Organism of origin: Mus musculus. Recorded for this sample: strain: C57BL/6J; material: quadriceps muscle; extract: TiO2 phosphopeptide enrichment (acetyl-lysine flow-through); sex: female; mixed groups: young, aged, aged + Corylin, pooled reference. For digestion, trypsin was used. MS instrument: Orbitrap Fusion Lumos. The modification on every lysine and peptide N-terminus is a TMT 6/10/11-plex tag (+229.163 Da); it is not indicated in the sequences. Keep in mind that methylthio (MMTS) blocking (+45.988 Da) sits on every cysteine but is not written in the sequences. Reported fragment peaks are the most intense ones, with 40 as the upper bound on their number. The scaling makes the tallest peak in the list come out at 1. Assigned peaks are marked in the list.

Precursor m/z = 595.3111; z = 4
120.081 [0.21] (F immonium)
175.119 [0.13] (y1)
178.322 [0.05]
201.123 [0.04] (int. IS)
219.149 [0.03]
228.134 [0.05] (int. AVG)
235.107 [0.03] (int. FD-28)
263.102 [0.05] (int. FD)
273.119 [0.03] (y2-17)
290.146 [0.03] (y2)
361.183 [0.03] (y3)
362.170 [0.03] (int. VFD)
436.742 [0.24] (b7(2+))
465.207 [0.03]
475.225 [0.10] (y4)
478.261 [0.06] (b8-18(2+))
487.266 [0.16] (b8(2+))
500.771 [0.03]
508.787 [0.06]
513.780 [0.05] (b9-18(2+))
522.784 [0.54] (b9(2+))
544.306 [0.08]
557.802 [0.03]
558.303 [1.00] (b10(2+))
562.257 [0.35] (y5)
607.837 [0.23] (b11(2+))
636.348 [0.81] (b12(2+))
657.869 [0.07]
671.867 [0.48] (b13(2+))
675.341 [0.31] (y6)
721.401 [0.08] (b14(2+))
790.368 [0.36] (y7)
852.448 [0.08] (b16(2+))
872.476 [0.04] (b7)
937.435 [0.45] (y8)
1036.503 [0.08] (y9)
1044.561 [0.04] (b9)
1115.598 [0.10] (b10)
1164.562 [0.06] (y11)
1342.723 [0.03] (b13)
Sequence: RGTGGVDTAAVGAVFDISNADR [99%]
Mods: only the fixed ones
Monoisotopic mass: 2377.2189 Da
Precursor mass error: -1.5 ppm
Share of listed intensity explained: 94%
Bonds covered: 15 of 21
Taxon: Mus musculus
Neutral mass: 2377.215 Da
Stretches of unproven order: R1-D7